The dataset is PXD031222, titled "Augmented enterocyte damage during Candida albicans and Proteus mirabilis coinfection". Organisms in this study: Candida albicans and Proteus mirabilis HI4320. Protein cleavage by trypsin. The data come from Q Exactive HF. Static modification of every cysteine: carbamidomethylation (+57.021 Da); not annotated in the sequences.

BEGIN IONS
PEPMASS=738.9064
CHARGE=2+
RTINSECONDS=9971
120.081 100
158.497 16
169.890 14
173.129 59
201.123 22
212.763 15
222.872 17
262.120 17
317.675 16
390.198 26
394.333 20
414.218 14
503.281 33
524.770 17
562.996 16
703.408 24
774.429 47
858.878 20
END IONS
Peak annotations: imm(F) = 120.081, a2+ = 173.129, b2+ = 201.123, int. FN = 262.120, y4+ = 390.198, y5+ = 503.281, y7+ = 703.408
Top hit: SLFNQIASLLGGEK
Estimated confidence: 0.90
PTMs: none; Chemical formula: C66H109N17O21; Monoisotopic mass: 1475.7984 Da; Precursor error: -0.1 ppm; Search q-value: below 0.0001; Protein: DUF937 domain-containing protein (PMI3531, B4EWC4); Protein positions: 2-15; Measured neutral mass: 1475.798 Da